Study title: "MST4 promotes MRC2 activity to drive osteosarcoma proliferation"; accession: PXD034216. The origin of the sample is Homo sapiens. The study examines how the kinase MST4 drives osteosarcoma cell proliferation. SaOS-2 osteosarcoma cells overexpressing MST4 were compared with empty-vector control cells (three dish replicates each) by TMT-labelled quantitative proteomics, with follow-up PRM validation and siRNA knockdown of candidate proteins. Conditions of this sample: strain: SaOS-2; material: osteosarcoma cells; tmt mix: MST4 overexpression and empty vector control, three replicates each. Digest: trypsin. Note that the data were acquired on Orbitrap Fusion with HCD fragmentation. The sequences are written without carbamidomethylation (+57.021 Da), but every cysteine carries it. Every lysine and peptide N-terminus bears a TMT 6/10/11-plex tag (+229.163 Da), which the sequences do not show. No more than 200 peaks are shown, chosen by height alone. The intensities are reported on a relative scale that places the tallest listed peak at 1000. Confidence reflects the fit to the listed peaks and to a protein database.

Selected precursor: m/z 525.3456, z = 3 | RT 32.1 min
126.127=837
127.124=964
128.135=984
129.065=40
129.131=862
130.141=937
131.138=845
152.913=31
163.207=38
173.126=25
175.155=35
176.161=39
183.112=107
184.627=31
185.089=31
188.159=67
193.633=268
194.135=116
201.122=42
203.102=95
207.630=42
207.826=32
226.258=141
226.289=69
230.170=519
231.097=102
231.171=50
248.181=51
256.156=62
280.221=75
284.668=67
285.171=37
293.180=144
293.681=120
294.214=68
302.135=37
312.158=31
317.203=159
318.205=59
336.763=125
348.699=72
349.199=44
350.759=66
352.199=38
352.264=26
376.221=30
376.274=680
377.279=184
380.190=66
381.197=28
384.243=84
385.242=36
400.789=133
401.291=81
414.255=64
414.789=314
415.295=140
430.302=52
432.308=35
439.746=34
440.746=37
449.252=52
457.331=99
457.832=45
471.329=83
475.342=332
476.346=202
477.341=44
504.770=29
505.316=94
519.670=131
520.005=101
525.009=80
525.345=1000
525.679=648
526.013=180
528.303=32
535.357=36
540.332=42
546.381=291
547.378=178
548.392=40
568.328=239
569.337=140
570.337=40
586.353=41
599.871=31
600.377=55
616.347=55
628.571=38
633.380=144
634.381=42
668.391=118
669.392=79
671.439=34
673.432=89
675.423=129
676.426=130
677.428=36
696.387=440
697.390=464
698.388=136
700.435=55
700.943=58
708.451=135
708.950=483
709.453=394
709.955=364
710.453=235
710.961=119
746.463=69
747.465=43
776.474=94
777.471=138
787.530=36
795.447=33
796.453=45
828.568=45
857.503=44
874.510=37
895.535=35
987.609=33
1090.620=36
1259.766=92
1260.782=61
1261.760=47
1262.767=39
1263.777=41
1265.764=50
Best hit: KLQIQEK - confident
PTMs: only the fixed ones
Theoretical neutral mass: 1573.0172 Da
Share of listed intensity explained: 51%
Bond coverage: 6 of 6
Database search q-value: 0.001
Observed mass: 1573.015 Da
Order not shown by the fragments: none
Annotated peaks: 525.345: prec^3, 128.135: reporter, 127.124: reporter, 130.141: reporter, 129.131: reporter, 131.138: reporter, 126.127: reporter, 376.274: y1, 525.679: prec^3 M+1, 230.170: whole tag, 414.789: b3^2, 377.279: y1 M+1, 526.013: prec^3 M+2, 633.380: y3, 519.670: prec-17^3, 520.005: prec-17^3 M+1, 505.316: y2, 471.329: b4^2, 746.463: y4, 294.214: b1^2, 350.759: b2^2, 616.347: y3-17, 231.171: whole tag M+1, 828.568: b3, 857.503: y5-17, 747.465: y4 M+1, 634.381: y3 M+1, 874.510: y5, 535.357: b5^2, 987.609: y6, 599.871: b6^2